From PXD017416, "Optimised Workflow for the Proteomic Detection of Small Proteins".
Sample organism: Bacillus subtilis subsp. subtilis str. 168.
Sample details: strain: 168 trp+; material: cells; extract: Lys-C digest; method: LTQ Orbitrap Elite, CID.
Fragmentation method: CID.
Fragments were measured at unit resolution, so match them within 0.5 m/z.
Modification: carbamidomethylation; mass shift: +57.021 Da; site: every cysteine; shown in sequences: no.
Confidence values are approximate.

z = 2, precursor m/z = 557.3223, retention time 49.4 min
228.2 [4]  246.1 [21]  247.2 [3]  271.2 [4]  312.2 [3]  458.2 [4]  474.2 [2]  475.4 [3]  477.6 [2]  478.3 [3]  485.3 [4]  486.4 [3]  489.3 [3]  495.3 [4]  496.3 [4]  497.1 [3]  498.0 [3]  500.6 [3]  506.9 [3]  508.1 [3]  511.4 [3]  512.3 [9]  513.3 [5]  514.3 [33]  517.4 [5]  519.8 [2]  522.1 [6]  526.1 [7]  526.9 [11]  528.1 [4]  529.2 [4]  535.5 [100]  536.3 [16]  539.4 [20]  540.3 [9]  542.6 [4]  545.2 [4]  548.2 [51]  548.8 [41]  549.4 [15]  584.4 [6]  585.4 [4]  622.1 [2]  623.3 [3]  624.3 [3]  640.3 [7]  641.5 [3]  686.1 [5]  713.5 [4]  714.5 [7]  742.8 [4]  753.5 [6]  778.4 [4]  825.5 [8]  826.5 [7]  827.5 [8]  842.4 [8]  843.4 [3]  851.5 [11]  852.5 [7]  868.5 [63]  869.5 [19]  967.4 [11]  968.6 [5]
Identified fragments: 246.1 (y2) | 474.2 (y4) | 512.3 (b4) | 640.3 (b5) | 753.5 (b6) | 868.5 (b7) | 967.4 (b8) | 228.2 (y2-H2O) | 584.4 (y5-H2O) | 623.3 (b5-NH3) | 851.5 (b7-NH3) | 548.2 (parent-H2O²⁺) | 641.5 (b5+i) | 852.5 (b7-NH3+i) | 869.5 (b7+i)
Possible identities:
1. [Carbamyl]-RLAQQIDVK (55%)
Measured neutral mass: 1112.630 Da